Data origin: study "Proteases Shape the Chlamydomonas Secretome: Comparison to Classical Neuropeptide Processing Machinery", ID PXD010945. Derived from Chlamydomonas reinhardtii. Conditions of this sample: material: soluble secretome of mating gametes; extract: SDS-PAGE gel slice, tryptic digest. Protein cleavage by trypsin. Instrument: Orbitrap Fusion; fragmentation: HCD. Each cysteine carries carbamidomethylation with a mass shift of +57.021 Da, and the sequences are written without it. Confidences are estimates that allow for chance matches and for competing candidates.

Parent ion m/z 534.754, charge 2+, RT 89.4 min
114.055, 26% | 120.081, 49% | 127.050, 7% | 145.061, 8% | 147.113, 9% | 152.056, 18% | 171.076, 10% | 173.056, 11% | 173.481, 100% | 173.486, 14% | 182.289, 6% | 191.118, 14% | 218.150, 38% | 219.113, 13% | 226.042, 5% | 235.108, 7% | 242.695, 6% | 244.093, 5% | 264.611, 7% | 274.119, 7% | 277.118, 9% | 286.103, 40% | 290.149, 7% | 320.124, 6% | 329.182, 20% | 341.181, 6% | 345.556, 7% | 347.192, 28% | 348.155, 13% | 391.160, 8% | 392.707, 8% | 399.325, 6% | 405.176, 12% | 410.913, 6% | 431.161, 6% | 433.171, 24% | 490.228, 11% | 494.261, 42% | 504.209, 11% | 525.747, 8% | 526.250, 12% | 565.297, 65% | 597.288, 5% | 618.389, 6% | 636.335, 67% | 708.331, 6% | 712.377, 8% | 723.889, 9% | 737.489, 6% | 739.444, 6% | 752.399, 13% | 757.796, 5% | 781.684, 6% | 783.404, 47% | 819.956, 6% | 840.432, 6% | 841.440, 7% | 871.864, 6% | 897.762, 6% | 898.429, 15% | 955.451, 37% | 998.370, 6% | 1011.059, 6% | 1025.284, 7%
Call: (ac)-AGDFAAFEAK
Conf.: 99%
Formula: C49H69N11O16
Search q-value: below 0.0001
Species: Chlamydomonas reinhardtii
Observed mass: 1067.493 Da
Stretches of unproven order: none
Explained peaks:
147.113  y1
218.150  y2
347.192  y3
494.261  y4
565.297  y5
636.335  y6
783.404  y7
898.429  y8
955.451  y9
114.055  b1
171.076  b2
286.103  b3
433.171  b4
504.209  b5
329.182  y3-H2O
405.176  a4
525.747  prec-H2O²⁺
145.061  int(GD-CO)
173.056  int(GD)
191.118  int(FA-CO)
219.113  int(FA)
277.118  int(FE)
290.149  int(FAA)
320.124  int(GDF)
348.155  int(AFE)
391.160  int(GDFA)
120.081  imm. F